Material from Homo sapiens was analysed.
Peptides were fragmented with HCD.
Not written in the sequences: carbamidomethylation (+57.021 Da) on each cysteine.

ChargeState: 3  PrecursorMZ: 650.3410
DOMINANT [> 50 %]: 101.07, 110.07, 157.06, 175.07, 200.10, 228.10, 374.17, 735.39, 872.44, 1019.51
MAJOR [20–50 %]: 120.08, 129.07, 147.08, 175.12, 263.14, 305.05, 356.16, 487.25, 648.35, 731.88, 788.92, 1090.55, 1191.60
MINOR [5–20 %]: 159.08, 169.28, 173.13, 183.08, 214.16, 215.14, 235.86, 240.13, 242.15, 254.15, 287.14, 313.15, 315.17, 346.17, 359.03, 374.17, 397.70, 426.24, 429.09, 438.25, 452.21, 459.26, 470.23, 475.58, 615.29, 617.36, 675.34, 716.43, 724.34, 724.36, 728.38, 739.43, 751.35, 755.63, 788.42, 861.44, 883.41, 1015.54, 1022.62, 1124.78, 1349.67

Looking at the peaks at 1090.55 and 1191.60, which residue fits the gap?
A residue mass of 101.05, that of threonine (T), matches the observed gap of 101.05.

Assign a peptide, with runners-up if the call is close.
SSAQIISATAFHSSMALAR
Conf.: 99%

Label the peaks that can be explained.
101.07 → Q immonium
110.07 → H immonium
120.08 → F immonium
147.08 → a2
157.06 → b2-18
159.08 → int SA
175.07 → b2
175.12 → y1
200.10 → int AQ
214.16 → int QI-28
228.10 → b3-18
242.15 → int QI
287.14 → int SAQ
346.17 → a4
356.16 → b4-18
374.17 → b4
459.26 → a5
470.23 → b5-17
487.25 → b5
648.35 → y6
675.34 → y13(2+)
731.88 → y14(2+)
735.39 → y7
751.35 → b15-18(2+)
788.42 → y15(2+)
872.44 → y8
1019.51 → y9
1090.55 → y10
1191.60 → y11
1349.67 → y13

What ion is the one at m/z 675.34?
At m/z 675.34 the ion is y13(2+), which denotes the last 13 residues (SATAFHSSMALAR), charge 2+.